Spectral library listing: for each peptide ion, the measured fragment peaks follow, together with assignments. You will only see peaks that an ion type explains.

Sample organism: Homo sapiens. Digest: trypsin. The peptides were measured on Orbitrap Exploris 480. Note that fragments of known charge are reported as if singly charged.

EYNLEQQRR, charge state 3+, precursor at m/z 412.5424
BEGIN PEAKS
> 112.09/10 imm(R-17)
> 136.08/61 imm(Y)
> 175.12/27 y_1
> 265.12/16 a_2
> 275.10/4 b_2-18
> 389.15/8 b_3-18
> 570.31/4 y_4-17
> 587.34/20 y_4
> 698.37/7 y_5-18
> 699.35/9 y_5-17
> 716.38/39 y_5
> 829.46/34 y_6
> 926.48/53 y_7-17
> 943.51/100 y_7
> 1106.57/16 y_8
END PEAKS
Confidence: confident